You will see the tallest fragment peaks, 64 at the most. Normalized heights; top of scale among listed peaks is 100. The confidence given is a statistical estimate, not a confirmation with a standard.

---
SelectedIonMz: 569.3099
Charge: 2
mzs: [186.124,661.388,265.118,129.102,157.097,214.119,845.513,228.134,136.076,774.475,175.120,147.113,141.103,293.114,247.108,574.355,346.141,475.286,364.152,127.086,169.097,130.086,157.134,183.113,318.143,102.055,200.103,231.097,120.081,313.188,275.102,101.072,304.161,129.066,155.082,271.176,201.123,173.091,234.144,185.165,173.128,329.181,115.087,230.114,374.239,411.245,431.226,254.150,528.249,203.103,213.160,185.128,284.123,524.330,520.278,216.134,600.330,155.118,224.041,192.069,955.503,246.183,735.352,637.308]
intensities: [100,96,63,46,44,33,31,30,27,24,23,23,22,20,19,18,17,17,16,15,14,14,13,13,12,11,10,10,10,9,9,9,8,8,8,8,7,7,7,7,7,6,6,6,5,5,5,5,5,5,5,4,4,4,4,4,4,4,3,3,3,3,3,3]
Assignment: EYAISVTQVK - 99%
Modified residues: none
Bonds covered: 8 of 9
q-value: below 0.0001
Species: Bacillus subtilis
Precursor neutral mass: 1136.605 Da
Residues the ladder does not order: E1-Y2
Peaks accounted for: imm Q at 101.072, a1 at 102.055, y1-H2O at 129.102, y1-NH3 at 130.086, imm Y at 136.076, y1 at 147.113, int. AI-CO at 157.134, int. IS-CO at 173.128, int. IS-H2O at 183.113, int. AI at 185.128, int. IS at 201.123, int. QV at 228.134, int. TQ at 230.114, y2 at 246.183, a2 at 265.118, b2-H2O at 275.102, b2 at 293.114, int. VTQ at 329.181, b3-H2O at 346.141, b3 at 364.152, y3 at 374.239, y4 at 475.286, y5 at 574.355, y6 at 661.388, y7 at 774.475, y8 at 845.513

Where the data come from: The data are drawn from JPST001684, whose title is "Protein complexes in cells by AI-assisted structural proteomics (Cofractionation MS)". The sample derives from Bacillus subtilis subsp. subtilis str. 168. The sample: strain: 168. The digestion used trypsin. Data were collected on Q Exactive.